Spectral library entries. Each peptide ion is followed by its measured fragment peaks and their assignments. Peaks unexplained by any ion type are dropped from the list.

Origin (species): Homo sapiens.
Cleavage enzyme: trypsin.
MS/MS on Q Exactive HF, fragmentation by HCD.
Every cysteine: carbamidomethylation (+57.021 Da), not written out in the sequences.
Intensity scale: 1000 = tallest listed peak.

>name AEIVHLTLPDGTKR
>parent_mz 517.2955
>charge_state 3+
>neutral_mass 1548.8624
Ion m/z, RA, Ion
673.36, 1000, y_6
110.07, 947, imm H
337.19, 517, y_6++
201.09, 500, b_2
461.28, 462, y_4
175.12, 445, y_1
173.09, 426, a_2
576.31, 383, y_5
764.43, 305, b_7
215.14, 280, internal LT
887.49, 269, y_8
197.13, 254, internal LT-H2O
655.35, 240, y_6-H2O
746.42, 229, b_7-H2O
102.06, 196, imm E
251.15, 185, internal HL
569.33, 182, y_10++
187.14, 179, internal LT-CO
350.22, 174, internal IVH
Chance of being right: 99%